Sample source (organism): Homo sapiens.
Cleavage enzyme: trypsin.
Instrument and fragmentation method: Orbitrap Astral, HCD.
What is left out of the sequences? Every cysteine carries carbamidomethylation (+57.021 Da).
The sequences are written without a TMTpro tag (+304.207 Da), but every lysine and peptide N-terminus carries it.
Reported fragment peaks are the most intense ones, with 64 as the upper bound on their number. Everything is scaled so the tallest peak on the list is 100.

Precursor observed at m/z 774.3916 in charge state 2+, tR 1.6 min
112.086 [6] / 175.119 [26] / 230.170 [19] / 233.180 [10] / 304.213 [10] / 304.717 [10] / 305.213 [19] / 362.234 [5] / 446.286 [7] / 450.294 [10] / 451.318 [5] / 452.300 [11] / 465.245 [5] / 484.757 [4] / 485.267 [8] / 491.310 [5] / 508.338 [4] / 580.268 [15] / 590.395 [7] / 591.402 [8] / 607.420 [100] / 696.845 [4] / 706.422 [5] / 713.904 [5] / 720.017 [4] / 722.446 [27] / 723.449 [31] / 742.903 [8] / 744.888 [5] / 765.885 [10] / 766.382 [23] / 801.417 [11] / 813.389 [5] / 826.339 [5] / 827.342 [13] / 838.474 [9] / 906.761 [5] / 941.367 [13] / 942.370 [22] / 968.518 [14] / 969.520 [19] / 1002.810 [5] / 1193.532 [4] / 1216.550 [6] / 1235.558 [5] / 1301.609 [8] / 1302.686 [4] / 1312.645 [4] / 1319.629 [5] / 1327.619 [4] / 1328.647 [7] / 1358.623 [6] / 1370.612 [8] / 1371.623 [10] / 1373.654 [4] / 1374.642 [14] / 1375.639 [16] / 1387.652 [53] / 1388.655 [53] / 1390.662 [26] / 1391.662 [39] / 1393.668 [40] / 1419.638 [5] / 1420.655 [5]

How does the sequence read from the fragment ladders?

The precursor ion (m/z 774.3916, charge 2+) has a neutral mass of 1546.769 Da.

y ions, from the C-terminus, starting at water plus a proton (19.018):
y1 175.119: +156.101 = R
y2 607.420: +432.301 = K(+304.21)
y3 722.446: +115.026 = D
y5 968.518: +246.072 = a gap (could be D + M, in either order)
From the end of the y ladder to the whole peptide (MH+): 579.26 = a gap (could be C(+57.02) + D, after taking off the terminal +304.21, in either order)

b ladder, starting at 1.007 for a proton, read from the N-terminus:
b1 465.245: +464.238 = C(+57.02) with the terminal +304.21
b2 580.268: +115.023 = D
b4 826.339: +246.071 = a gap (could be D + M, in either order)
b5 941.367: +115.028 = D
b6 1373.654: +432.287 = K(+304.21)
Remainder from the last b ion to MH+ minus water: 156.11 = R

Partial sequence: CD[246.071]DKR.

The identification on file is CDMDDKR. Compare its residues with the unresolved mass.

246.071 Da is MD, whose residues add up to 246.067.
Calculated mass 1546.773 Da; observed 1546.769 Da.

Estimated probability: 0.98
Identified fragments: 607.42 = y2, 722.45 = y3, 175.12 = y1, 305.21 = whole tag, 580.27 = b2, 968.52 = y5, 941.37 = b5, 765.89 = parent-NH3 2+, 590.40 = y2-NH3, 112.09 = imm(R-NH3), 826.34 = b4, 465.25 = b1, 484.76 = y5 2+, 1373.65 = b6